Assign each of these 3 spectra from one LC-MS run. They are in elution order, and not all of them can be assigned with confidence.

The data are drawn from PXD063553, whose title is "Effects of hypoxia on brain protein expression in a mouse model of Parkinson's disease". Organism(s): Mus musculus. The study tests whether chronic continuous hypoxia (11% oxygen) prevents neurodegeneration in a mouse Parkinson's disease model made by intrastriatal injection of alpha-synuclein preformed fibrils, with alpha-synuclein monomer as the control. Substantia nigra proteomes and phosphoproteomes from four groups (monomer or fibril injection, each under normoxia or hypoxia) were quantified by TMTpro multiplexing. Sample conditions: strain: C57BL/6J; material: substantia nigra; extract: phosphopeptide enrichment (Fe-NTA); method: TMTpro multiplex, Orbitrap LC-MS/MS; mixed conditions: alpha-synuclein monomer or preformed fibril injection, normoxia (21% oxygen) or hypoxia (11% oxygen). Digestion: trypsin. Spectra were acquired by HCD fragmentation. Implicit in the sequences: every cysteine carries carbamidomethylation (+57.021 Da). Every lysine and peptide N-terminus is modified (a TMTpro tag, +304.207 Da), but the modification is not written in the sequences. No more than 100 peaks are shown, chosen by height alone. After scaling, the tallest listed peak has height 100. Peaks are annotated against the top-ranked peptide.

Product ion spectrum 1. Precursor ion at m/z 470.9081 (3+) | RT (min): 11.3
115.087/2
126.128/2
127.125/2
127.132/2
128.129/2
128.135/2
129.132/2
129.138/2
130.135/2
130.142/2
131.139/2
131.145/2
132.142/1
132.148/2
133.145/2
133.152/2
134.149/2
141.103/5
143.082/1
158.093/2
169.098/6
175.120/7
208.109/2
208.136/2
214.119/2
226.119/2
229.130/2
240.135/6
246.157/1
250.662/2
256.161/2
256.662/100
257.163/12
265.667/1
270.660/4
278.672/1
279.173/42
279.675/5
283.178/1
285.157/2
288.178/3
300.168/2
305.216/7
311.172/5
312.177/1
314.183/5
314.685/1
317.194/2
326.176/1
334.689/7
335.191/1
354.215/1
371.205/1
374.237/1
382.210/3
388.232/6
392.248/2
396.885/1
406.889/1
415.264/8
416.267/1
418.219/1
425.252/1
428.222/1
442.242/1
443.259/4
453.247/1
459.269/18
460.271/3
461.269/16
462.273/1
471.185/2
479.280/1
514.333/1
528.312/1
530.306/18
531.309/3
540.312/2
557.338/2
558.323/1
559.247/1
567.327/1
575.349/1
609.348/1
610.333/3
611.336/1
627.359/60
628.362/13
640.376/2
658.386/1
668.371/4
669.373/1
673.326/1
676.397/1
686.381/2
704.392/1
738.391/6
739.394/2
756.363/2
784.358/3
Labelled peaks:
mz,ion
175.120,y1 +R
246.157,y2 +A
317.194,y3 +A
388.232,y4 +A
459.269,y5 +A
530.306,y6 +A
627.359,y7 +P
314.183,y7^2
392.248,b1 +S
559.247,b2 +S[Phospho]
784.358,b4 +PQ
158.093,y1-NH3
229.130,y2-NH3
300.168,y3-NH3
371.205,y4-NH3
442.242,y5-NH3
610.333,y7-NH3
738.391,y8-NH3
461.269,b2-H3PO4
558.323,b3-H3PO4
686.381,b4-H3PO4
756.363,a4
115.087,internal-AA-CO
141.103,internal-PA-CO
143.082,internal-AA
169.098,internal-PA
214.119,internal-AAA
226.119,internal-PQ
240.135,internal-PAA
285.157,internal-AAAA
311.172,internal-PAAA
382.210,internal-PAAAA
453.247,internal-PAAAAA
305.216,intact tag
126.128,reporter ion
127.125,reporter ion
127.132,reporter ion
128.129,reporter ion
128.135,reporter ion
129.132,reporter ion
129.138,reporter ion
130.135,reporter ion
130.142,reporter ion
131.139,reporter ion
131.145,reporter ion
132.142,reporter ion
132.148,reporter ion
133.145,reporter ion
133.152,reporter ion
134.149,reporter ion
312.177,internal-PAAA 13C
314.685,y7^2 13C
460.271,y5 13C
462.273,b2-H3PO4 13C
531.309,y6 13C
611.336,y7-NH3 13C
628.362,y7 13C
739.394,y8-NH3 13C
Plausible peptides:
- SS[Phospho]PQPAAAAAR - 98%

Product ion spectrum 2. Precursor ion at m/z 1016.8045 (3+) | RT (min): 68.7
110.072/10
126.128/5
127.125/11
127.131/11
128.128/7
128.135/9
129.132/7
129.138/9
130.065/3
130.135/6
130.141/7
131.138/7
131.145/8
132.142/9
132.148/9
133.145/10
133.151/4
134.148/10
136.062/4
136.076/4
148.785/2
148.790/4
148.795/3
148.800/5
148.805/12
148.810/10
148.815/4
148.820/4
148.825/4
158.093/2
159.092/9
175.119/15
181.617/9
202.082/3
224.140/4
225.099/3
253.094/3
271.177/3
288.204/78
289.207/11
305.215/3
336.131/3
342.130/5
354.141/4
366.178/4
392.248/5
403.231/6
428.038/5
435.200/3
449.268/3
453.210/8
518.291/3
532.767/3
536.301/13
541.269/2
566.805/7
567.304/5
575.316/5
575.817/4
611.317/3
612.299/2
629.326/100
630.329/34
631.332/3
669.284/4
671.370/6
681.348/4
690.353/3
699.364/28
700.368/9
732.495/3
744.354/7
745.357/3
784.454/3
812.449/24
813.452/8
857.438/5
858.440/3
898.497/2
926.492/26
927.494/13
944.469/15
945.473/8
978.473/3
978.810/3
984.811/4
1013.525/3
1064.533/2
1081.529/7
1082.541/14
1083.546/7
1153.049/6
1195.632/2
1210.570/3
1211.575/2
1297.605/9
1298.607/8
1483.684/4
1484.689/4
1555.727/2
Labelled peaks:
mz,ion
175.119,y1 +R
288.204,y2 +I
403.231,y3 +D
629.326,y5 +PE
744.354,y6 +D
857.438,y7 +L
944.469,y8 +S
1081.529,y9 +H
541.269,y9^2
1210.570,y10 +E
1297.605,y11 +S
1483.684,y12 +W
392.248,b1 +S
449.268,b2 +G
536.301,b3 +S
699.364,b4 +Y
812.449,b5 +L
926.492,b6 +N
1013.525,b7 +S
158.093,y1-NH3
271.177,y2-NH3
611.317,y5-H2O
612.299,y5-NH3
518.291,b3-H2O
681.348,b4-H2O
1082.541,b8-H3PO4
1195.632,b9-H3PO4
671.370,a4
784.454,a5
898.497,a6
202.082,internal-NS
225.099,internal-HS
336.131,internal-SEH-H2O
342.130,internal-DPE
354.141,internal-SEH
453.210,internal-HSLD
110.072,Imm-H
136.076,Imm-Y
159.092,Imm-W
305.215,intact tag
126.128,reporter ion
127.125,reporter ion
127.131,reporter ion
128.128,reporter ion
128.135,reporter ion
129.132,reporter ion
129.138,reporter ion
130.135,reporter ion
130.141,reporter ion
131.138,reporter ion
131.145,reporter ion
132.142,reporter ion
132.148,reporter ion
133.145,reporter ion
133.151,reporter ion
134.148,reporter ion
289.207,y2 13C
630.329,y5 13C
631.332,y5 13C2
700.368,b4 13C
745.357,y6 13C
813.452,b5 13C
858.440,y7 13C
927.494,b6 13C
945.473,y8 13C
1083.546,b8-H3PO4 13C
1211.575,y10 13C
1298.607,y11 13C
1484.689,y12 13C
Plausible peptides:
- SGSYLNSS[Phospho]INSAWSEHSLDPEDIR - 90%

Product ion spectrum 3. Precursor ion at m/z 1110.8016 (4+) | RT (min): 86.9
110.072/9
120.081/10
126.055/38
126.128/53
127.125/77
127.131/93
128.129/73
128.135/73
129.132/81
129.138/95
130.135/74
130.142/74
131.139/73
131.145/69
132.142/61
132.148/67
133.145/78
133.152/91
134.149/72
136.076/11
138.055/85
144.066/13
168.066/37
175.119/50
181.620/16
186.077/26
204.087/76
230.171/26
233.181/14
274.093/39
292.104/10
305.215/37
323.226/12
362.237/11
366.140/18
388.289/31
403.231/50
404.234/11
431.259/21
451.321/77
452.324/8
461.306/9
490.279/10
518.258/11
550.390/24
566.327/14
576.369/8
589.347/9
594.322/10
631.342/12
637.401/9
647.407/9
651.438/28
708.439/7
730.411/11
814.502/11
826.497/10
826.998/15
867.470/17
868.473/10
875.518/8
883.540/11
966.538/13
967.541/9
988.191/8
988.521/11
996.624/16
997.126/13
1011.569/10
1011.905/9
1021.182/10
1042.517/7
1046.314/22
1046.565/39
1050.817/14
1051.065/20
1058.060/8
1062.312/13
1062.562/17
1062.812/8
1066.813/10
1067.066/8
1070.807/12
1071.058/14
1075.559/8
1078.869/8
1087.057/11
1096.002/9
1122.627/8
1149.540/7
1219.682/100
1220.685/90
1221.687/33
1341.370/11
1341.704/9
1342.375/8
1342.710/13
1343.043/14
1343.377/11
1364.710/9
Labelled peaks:
mz,ion
175.119,y1 +R
403.231,y3 +ID
518.258,y4 +D
631.342,y5 +I
730.411,y6 +V
867.470,y7 +H
966.538,y8 +V
1122.627,y10 +GV
1219.682,y11 +P
826.497,y12^2 +K
362.237,b1 +G
431.259,b2-H3PO4
594.322,b3-H3PO4
490.279,internal-PGVVH
589.347,internal-PGVVHV
110.072,Imm-H
136.076,Imm-Y
305.215,intact tag
126.128,reporter ion
127.125,reporter ion
127.131,reporter ion
128.129,reporter ion
128.135,reporter ion
129.132,reporter ion
129.138,reporter ion
130.135,reporter ion
130.142,reporter ion
131.139,reporter ion
131.145,reporter ion
132.142,reporter ion
132.148,reporter ion
133.145,reporter ion
133.152,reporter ion
134.149,reporter ion
404.234,y3 13C
826.998,y12^2 13C
868.473,y7 13C
967.541,y8 13C
1220.685,y11 13C
1221.687,y11 13C2
Plausible peptides:
- GS[Phospho]YM[Oxidation]EVEDNRS[Phospho]QVETEDLILKPGVVHVIDIDR - 70%
- GS[Phospho]YM[Oxidation]EVEDNRSQVET[Phospho]EDLILKPGVVHVIDIDR - 25%